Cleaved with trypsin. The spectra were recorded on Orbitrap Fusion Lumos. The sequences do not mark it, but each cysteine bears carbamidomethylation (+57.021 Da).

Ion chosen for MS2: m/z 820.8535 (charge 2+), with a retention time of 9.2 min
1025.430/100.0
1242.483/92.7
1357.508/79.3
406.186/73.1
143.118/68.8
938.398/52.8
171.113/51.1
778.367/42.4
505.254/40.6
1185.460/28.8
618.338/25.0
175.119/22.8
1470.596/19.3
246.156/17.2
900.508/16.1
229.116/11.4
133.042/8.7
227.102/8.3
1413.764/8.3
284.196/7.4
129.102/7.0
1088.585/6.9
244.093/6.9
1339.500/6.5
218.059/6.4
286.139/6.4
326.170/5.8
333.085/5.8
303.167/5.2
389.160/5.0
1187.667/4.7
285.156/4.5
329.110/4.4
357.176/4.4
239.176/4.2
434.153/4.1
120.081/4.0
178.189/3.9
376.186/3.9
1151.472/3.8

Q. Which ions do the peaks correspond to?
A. 175.119 [y1 +R] | 246.156 [y2 +A] | 406.186 [y3 +C] | 505.254 [y4 +V] | 618.338 [y5 +L] | 778.367 [y6 +C] | 938.398 [y7 +C] | 1025.430 [y8 +S] | 1185.460 [y9 +C] | 1242.483 [y10 +G] | 1357.508 [y11 +D] | 1470.596 [y12 +L] | 171.113 [b2 +AV] | 284.196 [b3 +L] | 389.160 [y3-NH3] | 1339.500 [y11-H2O] | 143.118 [a2] | 218.059 [GC internal] | 229.116 [LD internal] | 286.139 [LDG internal] | 333.085 [DGC internal] | 434.153 [CCL internal] | 133.042 [immonium C(cam)]

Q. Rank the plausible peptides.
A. AVLDGCSCCLVCAR - confident, 99%

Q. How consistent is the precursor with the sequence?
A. Calc. m/z 820.8542, error -0.9 ppm.